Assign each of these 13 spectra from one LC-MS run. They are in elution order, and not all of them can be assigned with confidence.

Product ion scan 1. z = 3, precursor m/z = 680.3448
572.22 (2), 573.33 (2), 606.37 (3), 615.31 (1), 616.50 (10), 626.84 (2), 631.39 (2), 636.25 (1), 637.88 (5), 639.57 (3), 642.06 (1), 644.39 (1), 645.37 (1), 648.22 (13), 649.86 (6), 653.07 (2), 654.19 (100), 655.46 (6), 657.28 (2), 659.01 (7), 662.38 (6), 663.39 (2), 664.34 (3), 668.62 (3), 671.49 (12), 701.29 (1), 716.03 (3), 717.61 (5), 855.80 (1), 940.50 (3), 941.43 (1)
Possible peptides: no peptide assigned

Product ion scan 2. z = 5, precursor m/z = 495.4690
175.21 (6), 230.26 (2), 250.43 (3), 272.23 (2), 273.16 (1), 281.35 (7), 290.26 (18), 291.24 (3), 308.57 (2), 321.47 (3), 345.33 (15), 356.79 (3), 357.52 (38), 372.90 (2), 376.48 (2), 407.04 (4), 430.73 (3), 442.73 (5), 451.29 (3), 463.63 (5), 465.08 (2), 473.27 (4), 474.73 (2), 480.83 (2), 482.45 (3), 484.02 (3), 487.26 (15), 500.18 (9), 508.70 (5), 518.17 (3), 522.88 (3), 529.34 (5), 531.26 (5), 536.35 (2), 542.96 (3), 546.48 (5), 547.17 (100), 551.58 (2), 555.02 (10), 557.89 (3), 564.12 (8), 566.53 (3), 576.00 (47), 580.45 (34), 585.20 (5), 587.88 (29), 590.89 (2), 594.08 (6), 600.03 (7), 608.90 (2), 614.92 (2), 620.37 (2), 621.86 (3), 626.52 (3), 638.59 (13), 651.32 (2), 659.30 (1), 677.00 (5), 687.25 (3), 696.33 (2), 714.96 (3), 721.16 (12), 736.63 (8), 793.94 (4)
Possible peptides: unassigned

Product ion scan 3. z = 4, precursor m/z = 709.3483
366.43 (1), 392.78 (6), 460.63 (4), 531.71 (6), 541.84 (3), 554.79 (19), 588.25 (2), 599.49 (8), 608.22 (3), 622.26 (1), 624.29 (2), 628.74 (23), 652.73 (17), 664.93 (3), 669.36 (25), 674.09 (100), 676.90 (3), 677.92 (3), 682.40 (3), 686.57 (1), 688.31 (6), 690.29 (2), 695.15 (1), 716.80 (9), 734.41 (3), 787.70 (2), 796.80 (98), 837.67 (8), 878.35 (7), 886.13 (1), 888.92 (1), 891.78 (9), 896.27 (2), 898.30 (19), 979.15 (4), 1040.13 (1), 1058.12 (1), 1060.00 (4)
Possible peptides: none found

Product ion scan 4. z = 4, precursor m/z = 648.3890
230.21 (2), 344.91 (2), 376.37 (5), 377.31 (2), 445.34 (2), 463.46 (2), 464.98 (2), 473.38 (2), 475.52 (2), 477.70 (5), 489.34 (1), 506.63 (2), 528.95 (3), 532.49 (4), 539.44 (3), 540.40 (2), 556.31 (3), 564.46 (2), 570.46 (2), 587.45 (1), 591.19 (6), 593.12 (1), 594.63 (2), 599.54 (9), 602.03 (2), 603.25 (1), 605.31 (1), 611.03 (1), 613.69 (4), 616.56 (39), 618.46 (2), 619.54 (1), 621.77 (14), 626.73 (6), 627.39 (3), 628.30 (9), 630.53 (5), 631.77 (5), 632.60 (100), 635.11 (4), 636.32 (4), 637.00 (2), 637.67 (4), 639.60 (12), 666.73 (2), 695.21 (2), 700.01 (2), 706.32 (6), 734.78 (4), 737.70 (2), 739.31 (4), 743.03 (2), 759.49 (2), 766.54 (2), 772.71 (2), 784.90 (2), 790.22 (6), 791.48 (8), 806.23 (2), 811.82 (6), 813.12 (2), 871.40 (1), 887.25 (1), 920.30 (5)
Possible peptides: unassigned

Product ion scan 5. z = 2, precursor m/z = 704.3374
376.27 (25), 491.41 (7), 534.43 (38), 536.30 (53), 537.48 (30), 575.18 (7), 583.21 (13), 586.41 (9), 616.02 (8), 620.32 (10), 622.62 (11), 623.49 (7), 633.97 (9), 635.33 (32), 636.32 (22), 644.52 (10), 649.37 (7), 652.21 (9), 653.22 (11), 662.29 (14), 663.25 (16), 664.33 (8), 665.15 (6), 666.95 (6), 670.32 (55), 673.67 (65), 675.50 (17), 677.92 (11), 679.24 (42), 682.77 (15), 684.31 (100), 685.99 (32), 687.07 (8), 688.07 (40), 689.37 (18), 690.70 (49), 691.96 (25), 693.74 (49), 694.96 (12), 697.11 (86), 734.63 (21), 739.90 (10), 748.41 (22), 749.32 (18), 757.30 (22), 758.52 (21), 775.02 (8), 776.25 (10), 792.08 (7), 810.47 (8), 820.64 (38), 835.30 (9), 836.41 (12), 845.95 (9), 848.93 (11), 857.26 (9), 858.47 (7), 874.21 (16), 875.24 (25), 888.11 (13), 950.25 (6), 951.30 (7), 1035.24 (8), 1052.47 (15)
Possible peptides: none found

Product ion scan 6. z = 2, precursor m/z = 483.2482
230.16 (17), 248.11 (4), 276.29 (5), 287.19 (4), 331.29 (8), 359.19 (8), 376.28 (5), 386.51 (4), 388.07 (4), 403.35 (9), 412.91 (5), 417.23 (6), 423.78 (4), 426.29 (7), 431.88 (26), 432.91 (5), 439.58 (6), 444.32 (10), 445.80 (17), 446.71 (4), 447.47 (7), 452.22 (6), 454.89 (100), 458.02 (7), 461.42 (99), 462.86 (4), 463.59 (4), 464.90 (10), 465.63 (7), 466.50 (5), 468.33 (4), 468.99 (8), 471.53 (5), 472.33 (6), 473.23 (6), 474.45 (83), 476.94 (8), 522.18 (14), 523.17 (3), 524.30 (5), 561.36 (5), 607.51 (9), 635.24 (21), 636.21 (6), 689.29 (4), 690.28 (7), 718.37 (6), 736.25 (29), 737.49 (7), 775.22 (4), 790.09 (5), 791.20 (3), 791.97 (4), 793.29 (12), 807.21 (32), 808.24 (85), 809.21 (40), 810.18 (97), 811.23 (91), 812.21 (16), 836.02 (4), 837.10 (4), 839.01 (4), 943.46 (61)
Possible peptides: unidentified

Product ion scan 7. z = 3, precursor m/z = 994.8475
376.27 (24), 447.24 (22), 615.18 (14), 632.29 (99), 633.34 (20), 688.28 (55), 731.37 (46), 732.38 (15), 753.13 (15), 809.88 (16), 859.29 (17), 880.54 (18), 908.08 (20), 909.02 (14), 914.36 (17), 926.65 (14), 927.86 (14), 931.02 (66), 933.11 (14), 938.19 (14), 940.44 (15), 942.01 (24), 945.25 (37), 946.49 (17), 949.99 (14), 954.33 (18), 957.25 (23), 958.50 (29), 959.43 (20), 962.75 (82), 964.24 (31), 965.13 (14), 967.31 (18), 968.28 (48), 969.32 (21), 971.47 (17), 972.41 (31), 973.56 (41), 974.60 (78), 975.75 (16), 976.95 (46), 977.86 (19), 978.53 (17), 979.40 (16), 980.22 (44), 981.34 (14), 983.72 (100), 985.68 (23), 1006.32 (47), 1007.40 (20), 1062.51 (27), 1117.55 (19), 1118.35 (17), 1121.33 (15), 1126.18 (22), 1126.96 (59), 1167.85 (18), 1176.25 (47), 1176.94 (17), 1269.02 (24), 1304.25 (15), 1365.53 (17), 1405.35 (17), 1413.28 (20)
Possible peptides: no reliable match

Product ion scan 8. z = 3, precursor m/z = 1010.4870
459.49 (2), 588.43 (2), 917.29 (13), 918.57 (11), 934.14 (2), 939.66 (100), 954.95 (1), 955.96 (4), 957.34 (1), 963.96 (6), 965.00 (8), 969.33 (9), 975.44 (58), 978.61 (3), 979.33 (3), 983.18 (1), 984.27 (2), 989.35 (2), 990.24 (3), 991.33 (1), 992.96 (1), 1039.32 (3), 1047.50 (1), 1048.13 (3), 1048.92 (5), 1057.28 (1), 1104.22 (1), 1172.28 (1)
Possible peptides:
1. (tmt)-TIGSPPNEFYC(cam)SENTSVPNESNK(tmt) 0.60
Matched peaks: 588.43 is b4, 917.29 is y6, 963.96 is b15²⁺, 1048.13 is b17-H2O²⁺

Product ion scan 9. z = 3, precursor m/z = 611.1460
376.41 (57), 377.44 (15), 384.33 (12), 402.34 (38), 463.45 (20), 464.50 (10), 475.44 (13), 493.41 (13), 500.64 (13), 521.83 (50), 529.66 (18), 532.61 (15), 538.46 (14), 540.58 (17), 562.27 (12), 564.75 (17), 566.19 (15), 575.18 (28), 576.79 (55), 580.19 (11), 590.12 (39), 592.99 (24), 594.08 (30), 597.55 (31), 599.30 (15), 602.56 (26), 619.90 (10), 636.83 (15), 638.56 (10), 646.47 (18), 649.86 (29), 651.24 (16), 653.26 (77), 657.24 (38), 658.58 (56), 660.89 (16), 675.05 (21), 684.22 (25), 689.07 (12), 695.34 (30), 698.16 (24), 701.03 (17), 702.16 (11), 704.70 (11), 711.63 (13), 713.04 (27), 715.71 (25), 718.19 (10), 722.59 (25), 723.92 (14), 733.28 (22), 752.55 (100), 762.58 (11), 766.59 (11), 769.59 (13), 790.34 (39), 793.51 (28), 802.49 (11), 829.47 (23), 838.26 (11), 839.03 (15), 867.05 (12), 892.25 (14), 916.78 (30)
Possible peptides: unknown

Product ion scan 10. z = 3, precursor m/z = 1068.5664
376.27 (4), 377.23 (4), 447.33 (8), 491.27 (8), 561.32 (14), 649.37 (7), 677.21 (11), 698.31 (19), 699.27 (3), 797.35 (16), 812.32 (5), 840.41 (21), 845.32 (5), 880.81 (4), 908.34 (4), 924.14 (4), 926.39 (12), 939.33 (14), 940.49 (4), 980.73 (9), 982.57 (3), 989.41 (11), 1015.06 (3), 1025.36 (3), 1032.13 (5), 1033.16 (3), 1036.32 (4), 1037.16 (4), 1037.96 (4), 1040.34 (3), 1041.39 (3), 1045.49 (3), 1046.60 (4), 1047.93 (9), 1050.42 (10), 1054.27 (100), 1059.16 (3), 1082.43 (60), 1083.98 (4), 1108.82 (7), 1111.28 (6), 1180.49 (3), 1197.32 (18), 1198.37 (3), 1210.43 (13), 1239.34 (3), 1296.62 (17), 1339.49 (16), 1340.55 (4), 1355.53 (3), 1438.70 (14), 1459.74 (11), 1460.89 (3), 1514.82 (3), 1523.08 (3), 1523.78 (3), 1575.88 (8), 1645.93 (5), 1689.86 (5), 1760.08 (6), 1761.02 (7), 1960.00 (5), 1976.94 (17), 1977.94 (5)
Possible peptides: unassigned

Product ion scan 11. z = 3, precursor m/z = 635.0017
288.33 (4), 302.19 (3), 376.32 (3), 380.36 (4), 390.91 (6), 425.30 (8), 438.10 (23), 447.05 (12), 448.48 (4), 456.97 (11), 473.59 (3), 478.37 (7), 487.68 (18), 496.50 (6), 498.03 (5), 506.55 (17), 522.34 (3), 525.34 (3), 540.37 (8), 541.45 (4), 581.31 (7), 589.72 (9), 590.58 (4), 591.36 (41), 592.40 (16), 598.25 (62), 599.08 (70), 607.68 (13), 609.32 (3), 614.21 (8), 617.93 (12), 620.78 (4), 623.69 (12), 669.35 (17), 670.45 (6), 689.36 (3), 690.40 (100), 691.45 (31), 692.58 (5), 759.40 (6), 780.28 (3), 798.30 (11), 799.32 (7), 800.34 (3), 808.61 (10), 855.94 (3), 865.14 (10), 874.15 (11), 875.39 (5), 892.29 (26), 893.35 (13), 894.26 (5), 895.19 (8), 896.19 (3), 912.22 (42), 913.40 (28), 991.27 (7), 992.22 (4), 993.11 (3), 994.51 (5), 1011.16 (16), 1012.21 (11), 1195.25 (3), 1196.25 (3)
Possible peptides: no peptide assigned

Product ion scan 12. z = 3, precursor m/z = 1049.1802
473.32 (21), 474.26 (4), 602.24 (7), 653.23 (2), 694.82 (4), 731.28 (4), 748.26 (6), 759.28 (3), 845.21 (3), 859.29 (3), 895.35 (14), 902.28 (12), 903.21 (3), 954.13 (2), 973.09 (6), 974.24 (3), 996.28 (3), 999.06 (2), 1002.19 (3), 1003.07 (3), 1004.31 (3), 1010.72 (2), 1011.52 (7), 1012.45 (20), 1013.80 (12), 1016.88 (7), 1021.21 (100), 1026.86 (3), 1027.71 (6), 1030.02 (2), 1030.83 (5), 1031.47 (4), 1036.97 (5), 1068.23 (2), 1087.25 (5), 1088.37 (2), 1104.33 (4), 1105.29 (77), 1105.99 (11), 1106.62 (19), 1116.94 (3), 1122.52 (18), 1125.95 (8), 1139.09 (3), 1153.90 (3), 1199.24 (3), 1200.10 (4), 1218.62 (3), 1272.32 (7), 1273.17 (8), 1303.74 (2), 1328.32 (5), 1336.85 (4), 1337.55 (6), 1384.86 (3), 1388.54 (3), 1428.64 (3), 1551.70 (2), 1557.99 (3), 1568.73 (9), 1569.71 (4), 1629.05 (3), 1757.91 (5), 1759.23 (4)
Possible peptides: unassigned

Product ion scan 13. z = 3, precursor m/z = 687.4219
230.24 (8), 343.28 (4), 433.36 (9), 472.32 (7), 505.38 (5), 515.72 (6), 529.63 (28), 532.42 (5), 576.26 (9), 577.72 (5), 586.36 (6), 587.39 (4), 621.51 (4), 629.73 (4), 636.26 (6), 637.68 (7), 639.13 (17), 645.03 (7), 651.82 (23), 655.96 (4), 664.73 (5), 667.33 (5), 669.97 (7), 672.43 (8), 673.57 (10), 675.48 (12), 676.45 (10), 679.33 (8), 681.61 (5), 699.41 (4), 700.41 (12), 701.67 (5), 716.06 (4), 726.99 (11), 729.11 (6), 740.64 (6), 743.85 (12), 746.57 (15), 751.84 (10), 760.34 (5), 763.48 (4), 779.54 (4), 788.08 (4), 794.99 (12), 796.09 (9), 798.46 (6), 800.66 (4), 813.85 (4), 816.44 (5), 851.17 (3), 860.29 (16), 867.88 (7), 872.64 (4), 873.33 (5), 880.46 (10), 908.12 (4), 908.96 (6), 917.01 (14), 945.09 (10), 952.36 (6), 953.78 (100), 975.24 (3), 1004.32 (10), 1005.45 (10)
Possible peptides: unidentified

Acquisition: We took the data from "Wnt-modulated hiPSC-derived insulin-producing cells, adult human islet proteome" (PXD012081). Source organism: Homo sapiens. Cells and islets lysed, FASP digestion, TMT 11-plex labelling, offline basic pH reversed-phase fractionation into 12 fractions; nanoLC (Accucore C18, 2.5 h gradient) on Orbitrap Fusion with multi-notch SPS-MS3 quantification. The enzyme used for digestion was trypsin. Fragmentation was carried out by CID, with Orbitrap Fusion as the instrument. Fragments were measured at unit resolution, so match them within 0.5 m/z.